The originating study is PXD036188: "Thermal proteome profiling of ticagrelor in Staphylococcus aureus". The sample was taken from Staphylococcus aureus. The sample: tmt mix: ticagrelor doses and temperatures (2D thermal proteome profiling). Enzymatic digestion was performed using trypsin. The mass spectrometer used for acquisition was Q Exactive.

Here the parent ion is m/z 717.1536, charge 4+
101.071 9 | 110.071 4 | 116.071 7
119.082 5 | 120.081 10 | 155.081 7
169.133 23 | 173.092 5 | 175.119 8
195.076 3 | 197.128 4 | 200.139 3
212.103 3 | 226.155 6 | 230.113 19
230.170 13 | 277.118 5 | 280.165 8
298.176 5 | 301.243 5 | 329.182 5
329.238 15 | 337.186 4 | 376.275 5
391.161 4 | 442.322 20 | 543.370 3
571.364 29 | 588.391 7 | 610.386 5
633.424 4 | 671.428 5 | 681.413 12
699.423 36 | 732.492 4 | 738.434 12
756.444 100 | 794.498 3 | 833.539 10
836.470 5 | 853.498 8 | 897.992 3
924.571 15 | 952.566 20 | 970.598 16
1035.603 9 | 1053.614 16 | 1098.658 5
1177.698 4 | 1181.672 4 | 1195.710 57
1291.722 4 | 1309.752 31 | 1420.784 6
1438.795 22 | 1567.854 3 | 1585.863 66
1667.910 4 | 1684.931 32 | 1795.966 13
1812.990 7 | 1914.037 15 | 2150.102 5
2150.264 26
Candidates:
  [TMT6plex]-VIEQGPVTQVFENPQHTVTK[TMT6plex]R (confidence 0.99)
PTMs: a TMT 6/10/11-plex tag on the N-terminus and a TMT 6/10/11-plex tag on K20
Elemental formula: C122[13C]8H211N33[15N]2O37
Precursor mass error: -2.1 ppm
Backbone bonds with an ion: 19 of 20
Observed mass: 2864.585 Da
Peak labels: b5 (756.44); y11 (1585.86); y8 (1195.71); b4 (699.42); y12 (1684.93); y9 (1309.75); b3 (571.36); internal-PV-CO (169.13); y10 (1438.80); b2 (442.32); b7 (952.57); internal-TQ (230.11); y6 (970.60); b8 (1053.61); a7 (924.57); y14 (1914.04); b1 (329.24); y13-NH3 (1795.97); whole tag (230.17); b5-H2O (738.43); b4-H2O (681.41); y5 (833.54); F immonium (120.08); Q immonium (101.07); b8-H2O (1035.60); y1 (175.12); internal-PVT-H2O (280.17); b6 (853.50); y13 (1812.99); internal-GP (155.08); y10-H2O (1420.78); a1 (301.24); internal-FE (277.12); a4 (671.43); internal-VTQ (329.18); internal-PVT (298.18); b6-NH3 (836.47); y7 (1098.66); b9 (1181.67); internal-PV (197.13); H immonium (110.07); y12-NH3 (1667.91); y8-H2O (1177.70); y4 (732.49); y3 (633.42); internal-FEN (391.16); a3 (543.37); y11-H2O (1567.85); internal-NP (212.10); y13-H2O²⁺ (897.99)